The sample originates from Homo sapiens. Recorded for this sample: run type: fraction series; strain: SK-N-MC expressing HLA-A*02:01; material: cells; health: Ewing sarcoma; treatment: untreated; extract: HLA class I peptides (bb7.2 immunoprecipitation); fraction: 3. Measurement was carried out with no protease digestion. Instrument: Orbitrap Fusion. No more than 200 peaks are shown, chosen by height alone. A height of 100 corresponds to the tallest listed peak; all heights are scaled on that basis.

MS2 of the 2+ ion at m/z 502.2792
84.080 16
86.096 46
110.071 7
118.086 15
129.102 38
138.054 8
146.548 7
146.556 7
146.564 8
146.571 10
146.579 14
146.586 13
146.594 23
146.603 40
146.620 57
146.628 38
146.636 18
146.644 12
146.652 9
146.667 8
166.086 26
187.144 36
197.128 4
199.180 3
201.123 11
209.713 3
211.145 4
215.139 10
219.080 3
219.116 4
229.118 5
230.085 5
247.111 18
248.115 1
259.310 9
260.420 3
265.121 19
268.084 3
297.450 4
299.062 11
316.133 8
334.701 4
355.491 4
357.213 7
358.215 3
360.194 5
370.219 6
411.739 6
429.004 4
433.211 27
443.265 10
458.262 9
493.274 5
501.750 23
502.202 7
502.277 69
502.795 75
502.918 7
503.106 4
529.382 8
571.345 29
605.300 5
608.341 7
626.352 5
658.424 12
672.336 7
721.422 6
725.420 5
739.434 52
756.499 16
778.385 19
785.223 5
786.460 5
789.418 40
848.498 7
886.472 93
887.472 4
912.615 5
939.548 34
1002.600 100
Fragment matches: 84.080: K-NH3 immonium, 86.096: L/I immonium, 118.086: y1+, 187.144: a2+, 197.128: b2-H2O+, 201.123: y2-CH4SO+, 215.139: b2+, 247.111: y2-H2O+, 248.115: y2-H2O+ 13C, 265.121: y2+, 316.133: internal PAM(ox), 334.701: b6++, 357.213: internal LKD, 358.215: internal LKD 13C, 370.219: b7++, 433.211: y4+, 458.262: b4+, 493.274: precursor-H2O++, 502.277: precursor++, 571.345: b5+, 721.422: b7-H2O+, 725.420: y7-CH4SO+, 739.434: b7+, 789.418: y7+, 886.472: b8+, 887.472: b8+ 13C
Peptide matches:
  TLKDLPAM(ox)V - very high, 99%
PTMs: oxidation on M8
Elemental formula: C44H78N10O14S
Monoisotopic mass: 1002.5420 Da
Precursor mass error: +1.9 ppm
Backbone bonds with an ion: 6 of 8
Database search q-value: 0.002
Order not shown by the fragments: T1-L2, K3-D4